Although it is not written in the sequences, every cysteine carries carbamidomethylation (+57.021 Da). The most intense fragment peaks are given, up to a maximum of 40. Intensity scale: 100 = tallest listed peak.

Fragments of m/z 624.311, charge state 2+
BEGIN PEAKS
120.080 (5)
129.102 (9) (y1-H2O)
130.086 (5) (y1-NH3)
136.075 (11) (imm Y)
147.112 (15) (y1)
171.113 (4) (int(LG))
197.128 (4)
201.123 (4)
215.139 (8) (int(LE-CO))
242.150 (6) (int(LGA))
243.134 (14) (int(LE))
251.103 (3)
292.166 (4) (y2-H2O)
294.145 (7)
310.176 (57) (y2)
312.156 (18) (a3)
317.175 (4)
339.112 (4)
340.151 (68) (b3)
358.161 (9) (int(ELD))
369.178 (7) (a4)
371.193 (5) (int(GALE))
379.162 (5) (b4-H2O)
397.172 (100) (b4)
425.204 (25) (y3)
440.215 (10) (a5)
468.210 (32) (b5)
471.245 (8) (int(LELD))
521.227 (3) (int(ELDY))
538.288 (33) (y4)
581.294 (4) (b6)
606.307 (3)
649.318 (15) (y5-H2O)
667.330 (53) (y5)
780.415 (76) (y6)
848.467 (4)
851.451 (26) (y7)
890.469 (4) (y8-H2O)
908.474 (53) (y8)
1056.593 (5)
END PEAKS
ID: (pyro)-QDLGALELDYK (99%)
Formula: C56H86N12O20
Calculated mass: 1246.6081 Da
Matched intensity: 94%
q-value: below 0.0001
Neutral mass: 1246.607 Da

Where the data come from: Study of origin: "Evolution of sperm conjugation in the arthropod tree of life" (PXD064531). Sample details: organism: Cuerna striata; material: spermatostyles (pooled from several males); extract: SDS-PAGE gel slice, in-gel tryptic digest; fraction: gel slice 3. Enzyme used for proteolysis: trypsin. Note that the instrument was Orbitrap Fusion Lumos.